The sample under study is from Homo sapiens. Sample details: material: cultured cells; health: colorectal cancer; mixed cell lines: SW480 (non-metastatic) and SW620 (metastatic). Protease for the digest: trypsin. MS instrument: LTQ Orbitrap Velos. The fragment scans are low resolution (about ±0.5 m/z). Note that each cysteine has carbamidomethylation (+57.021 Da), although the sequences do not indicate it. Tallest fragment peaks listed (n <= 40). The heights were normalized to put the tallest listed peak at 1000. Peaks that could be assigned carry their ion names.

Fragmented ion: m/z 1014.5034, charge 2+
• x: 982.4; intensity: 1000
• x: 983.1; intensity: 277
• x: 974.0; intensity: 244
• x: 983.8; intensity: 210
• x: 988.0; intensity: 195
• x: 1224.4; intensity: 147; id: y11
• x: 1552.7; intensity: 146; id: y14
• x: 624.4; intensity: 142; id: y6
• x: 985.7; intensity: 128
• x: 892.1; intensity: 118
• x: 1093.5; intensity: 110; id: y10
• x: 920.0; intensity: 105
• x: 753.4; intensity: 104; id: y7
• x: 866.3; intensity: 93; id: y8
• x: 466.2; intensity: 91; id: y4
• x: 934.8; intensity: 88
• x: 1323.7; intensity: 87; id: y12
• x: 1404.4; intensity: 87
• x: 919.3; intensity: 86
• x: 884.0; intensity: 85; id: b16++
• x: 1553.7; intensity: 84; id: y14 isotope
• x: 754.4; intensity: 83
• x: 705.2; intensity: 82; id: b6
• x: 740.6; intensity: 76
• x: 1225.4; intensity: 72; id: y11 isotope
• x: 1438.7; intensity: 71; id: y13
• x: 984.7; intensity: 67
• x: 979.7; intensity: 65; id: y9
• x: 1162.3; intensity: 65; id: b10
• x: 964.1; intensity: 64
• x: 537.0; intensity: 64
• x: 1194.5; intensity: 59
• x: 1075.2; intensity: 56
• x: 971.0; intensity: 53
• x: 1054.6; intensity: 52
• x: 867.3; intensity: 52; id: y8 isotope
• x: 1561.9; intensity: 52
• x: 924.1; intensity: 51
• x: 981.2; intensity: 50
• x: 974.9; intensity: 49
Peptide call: M[Oxidation]VTKNDVMNLLESAGFSR - 99%
PTMs: oxidation on M1
Elemental formula: C85H142N24O29S2
Monoisotopic mass: 2026.9816 Da
Precursor mass error: +5.2 ppm
Explained intensity: 31%
Bonds covered: 11 of 17
Source protein: Structural maintenance of chromosomes protein 3 (SMC3, Q9UQE7)
Protein positions: 115-132
Taxon: Homo sapiens
Neutral mass: 2026.992 Da
Residues whose order the peaks leave open: M1-K4, S13-A14, G15-F16, S17-R18